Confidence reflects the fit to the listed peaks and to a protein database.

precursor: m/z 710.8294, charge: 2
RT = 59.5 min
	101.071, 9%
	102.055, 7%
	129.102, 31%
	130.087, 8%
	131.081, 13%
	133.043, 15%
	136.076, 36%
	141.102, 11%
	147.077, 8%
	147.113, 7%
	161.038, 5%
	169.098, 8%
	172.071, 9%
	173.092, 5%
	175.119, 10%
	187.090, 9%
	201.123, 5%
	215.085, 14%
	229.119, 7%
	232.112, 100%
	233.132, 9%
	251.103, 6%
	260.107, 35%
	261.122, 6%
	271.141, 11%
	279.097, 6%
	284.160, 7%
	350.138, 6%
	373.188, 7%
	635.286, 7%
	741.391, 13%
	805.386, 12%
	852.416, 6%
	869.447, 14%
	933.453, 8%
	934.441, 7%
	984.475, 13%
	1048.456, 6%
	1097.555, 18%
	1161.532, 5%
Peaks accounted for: y3 +PSM[Oxidation] at 350.138, y5 +ER at 635.286, y7 +GI at 805.386, y8 +Q at 933.453, y9 +D at 1048.456, b2 +C[Carbamidomethyl]V at 260.107, b3 +L at 373.188, y7-64 at 741.391, y8-64 at 869.447, y9-64 at 984.475, y10-64 at 1097.555, a1 at 133.043, a2 at 232.112, immonium Q at 101.071, immonium E at 102.055
Candidates: {"C[Carbamidomethyl]VLDQGIERPSM[Oxidation]": 0.95}
Modifications: carbamidomethylation on C1 and oxidation on M12
Elemental formula: C57H97N17O21S2
Intensity explained: 52%
Bond coverage: 6 of 11
Precursor neutral mass: 1419.644 Da
Order taken from the database: C1-V2, G6-I7, E8-R9, P10-M12

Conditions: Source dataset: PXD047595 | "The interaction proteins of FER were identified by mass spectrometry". The sample originates from Arabidopsis thaliana. Sample conditions: genotype: FER-GFP transgenic; treatment: FER-GFP pull-down. Digested with trypsin. Tandem mass spectra were obtained on Q Exactive Plus by means of HCD fragmentation.